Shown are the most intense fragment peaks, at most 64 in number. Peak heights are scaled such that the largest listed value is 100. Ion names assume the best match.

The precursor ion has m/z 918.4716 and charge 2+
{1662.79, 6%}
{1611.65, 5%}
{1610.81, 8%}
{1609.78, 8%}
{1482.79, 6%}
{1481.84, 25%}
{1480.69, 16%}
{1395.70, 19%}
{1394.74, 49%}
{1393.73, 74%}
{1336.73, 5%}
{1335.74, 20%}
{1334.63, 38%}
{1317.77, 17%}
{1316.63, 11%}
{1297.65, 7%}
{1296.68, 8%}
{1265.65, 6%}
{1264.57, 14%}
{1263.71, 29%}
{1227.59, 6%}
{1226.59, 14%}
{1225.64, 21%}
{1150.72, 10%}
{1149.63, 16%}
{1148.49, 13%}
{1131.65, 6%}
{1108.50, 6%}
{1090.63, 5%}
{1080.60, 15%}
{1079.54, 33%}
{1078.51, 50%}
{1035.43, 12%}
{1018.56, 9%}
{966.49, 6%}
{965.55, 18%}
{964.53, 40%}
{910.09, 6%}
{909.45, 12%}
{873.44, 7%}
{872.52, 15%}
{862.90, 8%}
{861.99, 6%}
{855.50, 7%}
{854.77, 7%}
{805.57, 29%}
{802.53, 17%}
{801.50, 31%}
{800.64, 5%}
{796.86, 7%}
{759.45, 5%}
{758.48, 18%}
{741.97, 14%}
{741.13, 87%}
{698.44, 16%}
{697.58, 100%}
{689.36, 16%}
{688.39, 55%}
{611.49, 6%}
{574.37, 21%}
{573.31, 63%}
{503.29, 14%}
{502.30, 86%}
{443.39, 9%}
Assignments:
ion	m/z
b4	443.39
y4	502.30
y4 iso1	503.29
y5	573.31
y5 iso1	574.37
b6	611.49
y6	688.39
y6 iso1	689.36
y12++	697.58
y13++	741.13
b7	758.48
b7 iso1	759.45
y7	801.50
y7 iso1	802.53
y14++	805.57
b8-NH3	855.50
y15++	861.99
b8	872.52
b8 iso1	873.44
prec-H2O++	909.45
y8	964.53
y8 iso1	965.55
b9-NH3	1018.56
b9	1035.43
y9	1078.51
y9 iso1	1079.54
b10-NH3	1131.65
b10	1148.49
y10	1225.64
y10 iso1	1226.59
b11	1263.71
b11 iso1	1264.57
y11	1296.68
y11 iso1	1297.65
b12-H2O	1316.63
b12-NH3	1317.77
b12	1334.63
b12 iso1	1335.74
y12	1393.73
y12 iso1	1394.74
y13	1480.69
y14	1609.78
y14 iso1	1610.81
Best match: IIESPAFNYLDAPVMR
Confidence in the match: 0.99
Matched intensity: 85% | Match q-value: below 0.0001 | Measured neutral mass: 1834.929 Da | Residues the ladder does not order: P13-R16

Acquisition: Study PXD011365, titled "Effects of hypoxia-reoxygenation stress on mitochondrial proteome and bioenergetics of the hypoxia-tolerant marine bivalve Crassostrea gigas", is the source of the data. The sample originates from Magallana gigas. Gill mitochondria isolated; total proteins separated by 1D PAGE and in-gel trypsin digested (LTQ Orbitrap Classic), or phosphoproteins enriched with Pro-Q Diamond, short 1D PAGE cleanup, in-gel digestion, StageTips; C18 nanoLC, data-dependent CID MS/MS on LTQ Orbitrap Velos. Sample conditions: material: gill mitochondria; extract: phosphoprotein-enriched mitochondrial proteins. Proteins were digested with trypsin. Expect fragment mass errors of up to 0.5 m/z.